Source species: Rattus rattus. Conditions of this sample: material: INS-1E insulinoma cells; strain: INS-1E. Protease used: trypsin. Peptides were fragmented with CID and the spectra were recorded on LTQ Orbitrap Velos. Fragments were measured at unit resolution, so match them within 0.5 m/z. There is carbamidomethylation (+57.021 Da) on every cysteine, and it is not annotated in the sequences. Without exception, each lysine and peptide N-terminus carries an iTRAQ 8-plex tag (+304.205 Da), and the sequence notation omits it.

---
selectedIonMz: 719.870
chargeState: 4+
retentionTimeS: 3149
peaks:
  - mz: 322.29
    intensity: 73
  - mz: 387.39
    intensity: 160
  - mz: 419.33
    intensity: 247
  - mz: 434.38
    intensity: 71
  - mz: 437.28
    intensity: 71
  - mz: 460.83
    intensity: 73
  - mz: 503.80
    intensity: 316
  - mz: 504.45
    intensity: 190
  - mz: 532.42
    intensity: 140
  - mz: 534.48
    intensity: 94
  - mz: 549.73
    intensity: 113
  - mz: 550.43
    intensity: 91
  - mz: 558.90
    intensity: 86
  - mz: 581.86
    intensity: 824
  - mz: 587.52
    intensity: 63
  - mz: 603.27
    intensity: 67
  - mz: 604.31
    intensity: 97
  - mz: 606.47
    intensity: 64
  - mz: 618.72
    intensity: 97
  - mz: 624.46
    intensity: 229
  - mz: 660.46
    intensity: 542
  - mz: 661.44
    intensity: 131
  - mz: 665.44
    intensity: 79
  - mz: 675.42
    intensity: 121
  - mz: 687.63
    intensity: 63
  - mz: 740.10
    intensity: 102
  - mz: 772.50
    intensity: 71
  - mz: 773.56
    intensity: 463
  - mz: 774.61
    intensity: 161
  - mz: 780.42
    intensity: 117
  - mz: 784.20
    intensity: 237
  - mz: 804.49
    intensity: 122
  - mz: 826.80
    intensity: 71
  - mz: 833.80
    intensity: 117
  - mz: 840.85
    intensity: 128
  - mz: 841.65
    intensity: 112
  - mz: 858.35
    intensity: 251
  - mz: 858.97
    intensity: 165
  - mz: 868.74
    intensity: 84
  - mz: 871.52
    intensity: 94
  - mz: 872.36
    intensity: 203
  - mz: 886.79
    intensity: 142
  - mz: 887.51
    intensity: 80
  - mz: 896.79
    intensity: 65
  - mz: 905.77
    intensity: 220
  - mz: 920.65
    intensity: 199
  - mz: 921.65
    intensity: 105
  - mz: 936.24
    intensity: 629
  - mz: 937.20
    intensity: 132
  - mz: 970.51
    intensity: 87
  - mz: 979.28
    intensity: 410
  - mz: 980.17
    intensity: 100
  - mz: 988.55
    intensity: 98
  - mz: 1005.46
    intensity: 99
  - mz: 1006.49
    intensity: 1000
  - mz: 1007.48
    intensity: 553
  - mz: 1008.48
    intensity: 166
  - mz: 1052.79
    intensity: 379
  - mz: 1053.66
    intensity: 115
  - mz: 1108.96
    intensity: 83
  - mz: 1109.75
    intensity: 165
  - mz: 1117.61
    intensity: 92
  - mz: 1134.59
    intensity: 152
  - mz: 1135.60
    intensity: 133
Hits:
#1 NLQLFM[+15.9949]ENKQPEDDLFDR, 99%
PTMs: oxidation on M6; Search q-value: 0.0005; Observed mass: 2875.451 Da; Order not fixed by the main ion series: P11-E12, F16-R18
Annotated peaks: {"y_3": 437.28, "y_4": 550.43, "y_5": 665.44, "y_6": 780.42, "y_8": 1006.49, "y_8^2": 503.80, "y_9": 1134.59, "y_10^2": 784.20, "y_11^2": 840.85, "y_12^2": 905.77, "y_12^3": 604.31, "y_13^2": 979.28, "y_14^2": 1052.79, "y_15^3": 740.10, "b_1": 419.33, "b_2": 532.42, "b_3": 660.46, "b_4": 773.56, "b_5": 920.65, "b_5^2": 460.83, "b_9^2": 872.36, "b_10^2": 936.24, "y_8-H2O": 988.55, "a_2": 504.45, "b_3 M+1": 661.44, "b_4 M+1": 774.61, "b_5 M+1": 921.65, "y_8 M+1": 1007.48, "y_9 M+1": 1135.60}